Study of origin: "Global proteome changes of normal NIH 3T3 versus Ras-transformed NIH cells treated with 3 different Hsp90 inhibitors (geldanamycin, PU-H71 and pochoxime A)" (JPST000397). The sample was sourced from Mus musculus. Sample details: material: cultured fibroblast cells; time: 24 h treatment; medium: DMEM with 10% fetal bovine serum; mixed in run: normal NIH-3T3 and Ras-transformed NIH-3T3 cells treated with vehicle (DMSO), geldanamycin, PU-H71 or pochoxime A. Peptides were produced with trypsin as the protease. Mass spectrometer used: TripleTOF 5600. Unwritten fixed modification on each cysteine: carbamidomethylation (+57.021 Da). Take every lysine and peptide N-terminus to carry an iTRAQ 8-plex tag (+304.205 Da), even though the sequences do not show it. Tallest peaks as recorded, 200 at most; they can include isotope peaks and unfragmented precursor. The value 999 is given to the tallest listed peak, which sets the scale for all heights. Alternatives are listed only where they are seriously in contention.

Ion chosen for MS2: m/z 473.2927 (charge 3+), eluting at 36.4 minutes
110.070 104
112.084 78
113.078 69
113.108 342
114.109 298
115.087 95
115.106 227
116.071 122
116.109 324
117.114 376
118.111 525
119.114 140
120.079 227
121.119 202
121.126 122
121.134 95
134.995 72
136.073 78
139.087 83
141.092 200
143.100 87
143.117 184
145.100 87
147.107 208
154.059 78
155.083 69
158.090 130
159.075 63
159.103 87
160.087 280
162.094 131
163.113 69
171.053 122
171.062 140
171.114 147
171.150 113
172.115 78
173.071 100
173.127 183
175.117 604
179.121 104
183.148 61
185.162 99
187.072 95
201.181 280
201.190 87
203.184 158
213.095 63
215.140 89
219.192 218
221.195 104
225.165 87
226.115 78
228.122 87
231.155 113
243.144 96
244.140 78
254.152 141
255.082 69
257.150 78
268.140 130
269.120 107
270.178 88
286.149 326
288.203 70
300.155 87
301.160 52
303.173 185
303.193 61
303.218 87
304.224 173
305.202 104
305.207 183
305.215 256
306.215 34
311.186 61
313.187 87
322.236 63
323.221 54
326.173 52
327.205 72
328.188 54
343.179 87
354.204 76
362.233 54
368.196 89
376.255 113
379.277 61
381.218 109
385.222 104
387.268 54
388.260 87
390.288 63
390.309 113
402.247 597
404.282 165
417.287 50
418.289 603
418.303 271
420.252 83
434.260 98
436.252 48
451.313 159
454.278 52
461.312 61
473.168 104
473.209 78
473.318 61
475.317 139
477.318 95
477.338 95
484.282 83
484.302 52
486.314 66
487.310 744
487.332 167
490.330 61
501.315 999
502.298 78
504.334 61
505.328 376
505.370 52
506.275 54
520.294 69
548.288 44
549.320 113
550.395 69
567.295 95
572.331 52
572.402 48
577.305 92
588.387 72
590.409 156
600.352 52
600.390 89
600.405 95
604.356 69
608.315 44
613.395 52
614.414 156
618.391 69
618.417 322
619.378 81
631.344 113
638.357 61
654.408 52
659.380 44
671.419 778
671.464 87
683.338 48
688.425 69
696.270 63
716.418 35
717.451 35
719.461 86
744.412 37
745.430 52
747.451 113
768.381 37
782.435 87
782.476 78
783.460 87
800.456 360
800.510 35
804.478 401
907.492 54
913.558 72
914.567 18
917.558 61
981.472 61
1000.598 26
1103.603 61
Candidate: LSLEGIVVQR, 99%
Precursor mass error: -3.1 ppm
Matched intensity: 45%
Backbone bonds with an ion: 9 of 9
Source protein: General transcription factor IIF subunit 2 (Gtf2f2, Q8R0A0)
Observed mass: 1416.856 Da
Matched peaks: 175.12: y1 +R, 303.17: y2 +Q, 402.25: y3 +V, 501.32: y4 +V, 671.42: y6 +GI, 800.46: y7 +E, 913.56: y8 +L, 418.30: b1 +L, 505.33: b2 +S, 618.42: b3 +L, 747.45: b4 +E, 804.48: b5 +G, 917.56: b6 +I, 158.09: y1-NH3, 286.15: y2-NH3, 385.22: y3-NH3, 484.28: y4-NH3, 487.31: b2-H2O, 600.41: b3-H2O, 390.31: a1, 477.34: a2, 590.41: a3, 719.46: a4, 143.12: GI-CO internal, 159.08: EG-CO internal, 171.11: GI internal, 187.07: EG internal, 300.16: LEG internal, 327.21: VVQ internal, 113.11: reporter ion, 114.11: reporter ion, 115.11: reporter ion, 116.11: reporter ion, 117.11: reporter ion, 118.11: reporter ion, 119.11: reporter ion, 121.12: reporter ion, 914.57: y8 M+1